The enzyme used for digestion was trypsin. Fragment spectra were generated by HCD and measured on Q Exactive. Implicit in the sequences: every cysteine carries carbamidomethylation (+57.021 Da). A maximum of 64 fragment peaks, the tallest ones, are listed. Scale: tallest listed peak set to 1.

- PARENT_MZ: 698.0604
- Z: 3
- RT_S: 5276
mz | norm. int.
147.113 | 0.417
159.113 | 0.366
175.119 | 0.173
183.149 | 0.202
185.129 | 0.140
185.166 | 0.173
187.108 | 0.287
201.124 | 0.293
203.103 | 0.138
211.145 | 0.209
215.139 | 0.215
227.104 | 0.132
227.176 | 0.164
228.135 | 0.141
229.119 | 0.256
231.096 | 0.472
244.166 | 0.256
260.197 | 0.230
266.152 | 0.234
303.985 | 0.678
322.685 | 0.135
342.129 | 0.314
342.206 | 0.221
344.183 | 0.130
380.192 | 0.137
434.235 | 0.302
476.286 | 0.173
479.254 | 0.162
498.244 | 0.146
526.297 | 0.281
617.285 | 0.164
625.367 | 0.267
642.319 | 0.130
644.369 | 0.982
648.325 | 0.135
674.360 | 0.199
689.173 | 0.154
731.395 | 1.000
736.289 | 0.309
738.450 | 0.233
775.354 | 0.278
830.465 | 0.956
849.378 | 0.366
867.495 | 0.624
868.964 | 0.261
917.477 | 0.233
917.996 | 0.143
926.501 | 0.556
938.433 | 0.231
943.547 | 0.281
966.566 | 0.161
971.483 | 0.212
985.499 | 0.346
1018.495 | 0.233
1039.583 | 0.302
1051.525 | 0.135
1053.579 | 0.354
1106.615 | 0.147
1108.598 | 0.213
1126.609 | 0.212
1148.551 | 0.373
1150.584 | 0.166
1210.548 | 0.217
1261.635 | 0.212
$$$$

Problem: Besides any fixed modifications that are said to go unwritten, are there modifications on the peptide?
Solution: The answer is no.

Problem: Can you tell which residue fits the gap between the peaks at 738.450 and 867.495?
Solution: Peak-to-peak difference 129.045; matches glutamate (E), residue mass 129.043.

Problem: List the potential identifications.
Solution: TELPRDTLLSVEIVHELK (99%)

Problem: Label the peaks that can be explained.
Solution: y1 at 147.113, a2 at 203.103, b2 at 231.096, y2 at 260.197, b3 at 344.183, internal-HEL at 380.192, y4 at 526.297, y5 at 625.367, y6 at 738.450, y7 at 867.495, b8 at 926.501, y8 at 966.566, b9 at 1039.583, y9 at 1053.579, b10-H2O at 1108.598, b10 at 1126.609

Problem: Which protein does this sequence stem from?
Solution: Cap-specific mRNA (nucleoside-2'-O-)-methyltransferase 1 (CMTR1, A2VE39), residues 629 to 646.

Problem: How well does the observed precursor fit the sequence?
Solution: The m/z should be 698.0598 in theory, so the error is +0.9 ppm.

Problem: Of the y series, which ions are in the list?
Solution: y1, y2, y4, y5, y6, y7, y8 and y9.